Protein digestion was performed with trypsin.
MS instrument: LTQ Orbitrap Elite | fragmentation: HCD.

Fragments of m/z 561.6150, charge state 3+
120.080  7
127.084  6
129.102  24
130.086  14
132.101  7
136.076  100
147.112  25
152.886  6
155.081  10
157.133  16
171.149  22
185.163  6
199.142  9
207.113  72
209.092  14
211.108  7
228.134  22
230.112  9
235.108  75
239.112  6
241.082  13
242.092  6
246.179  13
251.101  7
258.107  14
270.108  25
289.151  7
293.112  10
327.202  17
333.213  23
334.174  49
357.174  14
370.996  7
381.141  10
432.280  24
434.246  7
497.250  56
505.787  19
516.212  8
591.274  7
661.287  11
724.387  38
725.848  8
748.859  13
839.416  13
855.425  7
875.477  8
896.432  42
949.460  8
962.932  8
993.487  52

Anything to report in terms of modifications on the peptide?
No, none to report.

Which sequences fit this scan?
AYVVQEPGDYEVSVK - 0.99

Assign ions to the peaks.
147.112 = y1; 246.179 = y2; 333.213 = y3; 432.280 = y4; 724.387 = y6; 839.416 = y7; 896.432 = y8; 993.487 = y9; 497.250 = y9^2; 235.108 = b2; 334.174 = b3; 129.102 = y1-H2O; 130.086 = y1-NH3; 207.113 = a2; 155.081 = internal PG; 171.149 = internal VV-CO; 199.142 = internal VV; 228.134 = internal VQ; 230.112 = internal QE-CO; 258.107 = internal QE; 270.108 = internal PGD; 293.112 = internal YE; 327.202 = internal VVQ; 357.174 = internal VQE; 136.076 = immonium Y

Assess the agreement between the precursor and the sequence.
The m/z calculates to 561.6139, so the error is +1.9 ppm.

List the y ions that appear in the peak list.
y1, y2, y3, y4, y6, y7, y8 and y9.

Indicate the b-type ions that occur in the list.
b2 and b3.